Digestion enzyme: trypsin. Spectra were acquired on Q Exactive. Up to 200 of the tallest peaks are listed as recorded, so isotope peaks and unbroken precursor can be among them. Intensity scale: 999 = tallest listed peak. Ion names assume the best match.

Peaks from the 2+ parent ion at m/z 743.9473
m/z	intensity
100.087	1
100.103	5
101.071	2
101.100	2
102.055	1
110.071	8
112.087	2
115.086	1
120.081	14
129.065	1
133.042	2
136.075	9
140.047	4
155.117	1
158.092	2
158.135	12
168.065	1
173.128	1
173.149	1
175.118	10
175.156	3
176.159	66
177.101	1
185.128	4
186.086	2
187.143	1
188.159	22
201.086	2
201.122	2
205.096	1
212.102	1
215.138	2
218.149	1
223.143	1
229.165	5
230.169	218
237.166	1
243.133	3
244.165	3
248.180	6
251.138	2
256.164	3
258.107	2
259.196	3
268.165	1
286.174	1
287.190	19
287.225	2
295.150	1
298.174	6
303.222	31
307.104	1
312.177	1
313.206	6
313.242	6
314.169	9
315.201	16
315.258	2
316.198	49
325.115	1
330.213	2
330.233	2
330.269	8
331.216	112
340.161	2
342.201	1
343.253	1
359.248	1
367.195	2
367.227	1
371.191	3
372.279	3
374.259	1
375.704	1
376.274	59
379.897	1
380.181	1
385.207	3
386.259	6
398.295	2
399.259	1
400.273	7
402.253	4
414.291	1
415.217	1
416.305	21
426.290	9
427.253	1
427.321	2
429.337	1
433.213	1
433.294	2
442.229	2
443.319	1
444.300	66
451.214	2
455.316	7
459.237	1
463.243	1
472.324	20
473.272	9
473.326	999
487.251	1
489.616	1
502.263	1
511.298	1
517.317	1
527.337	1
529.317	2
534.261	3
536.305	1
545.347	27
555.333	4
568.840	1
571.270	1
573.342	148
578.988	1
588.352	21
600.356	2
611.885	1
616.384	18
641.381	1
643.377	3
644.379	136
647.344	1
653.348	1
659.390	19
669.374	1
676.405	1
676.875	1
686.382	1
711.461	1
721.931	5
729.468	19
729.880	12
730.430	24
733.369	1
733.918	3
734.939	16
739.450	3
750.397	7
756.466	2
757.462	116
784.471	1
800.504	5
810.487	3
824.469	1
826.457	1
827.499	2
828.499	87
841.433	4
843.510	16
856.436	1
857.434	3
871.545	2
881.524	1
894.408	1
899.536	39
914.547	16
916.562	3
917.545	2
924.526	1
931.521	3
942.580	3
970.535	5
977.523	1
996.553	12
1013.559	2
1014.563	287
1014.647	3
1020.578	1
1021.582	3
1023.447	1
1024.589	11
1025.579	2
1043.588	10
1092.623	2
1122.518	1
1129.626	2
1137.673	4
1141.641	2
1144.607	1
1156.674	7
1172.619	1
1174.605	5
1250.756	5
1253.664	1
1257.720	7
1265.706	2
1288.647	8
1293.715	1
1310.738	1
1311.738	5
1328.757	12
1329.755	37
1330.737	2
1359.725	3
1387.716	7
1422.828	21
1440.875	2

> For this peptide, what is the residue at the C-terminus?
Lysine, i.e. K.

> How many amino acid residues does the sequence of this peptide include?
10 residues in total.

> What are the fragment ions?
imm. E: 102.055
int AL: 185.128
int EA: 201.086
int LE-CO: 215.138
intact tag: 230.169
int LE: 243.133
int ALA: 256.164
int AAD: 258.107
a1+: 303.222
int LEA: 314.169
b1+: 331.216
y1-NH3+: 359.248
int LAAD: 371.191
y1+: 376.274
int EALA: 385.207
a2+: 416.305
b2-H2O+: 426.290
int LEAL: 427.253
b2+: 444.300
y2-H2O+: 455.316
y2+: 473.326
a3+: 545.347
b3-H2O+: 555.333
b3+: 573.342
y3+: 588.352
a4+: 616.384
y4-H2O+: 641.381
b4+: 644.379
y4+: 659.390
a5+: 729.468
y5+: 730.430
precursor-H2O++: 734.939
b5-H2O+: 739.450
b5+: 757.462
a6+: 800.504
b6-H2O+: 810.487
b6+: 828.499
y6+: 843.510
a7+: 871.545
b7-H2O+: 881.524
b7+: 899.536
y7+: 914.547
b8-H2O+: 996.553
b8+: 1014.563
y8-H2O+: 1025.579
y8+: 1043.588
y9+: 1156.674

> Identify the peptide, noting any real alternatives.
{"(tmt)-TLEALAADPK(tmt)": "99%"}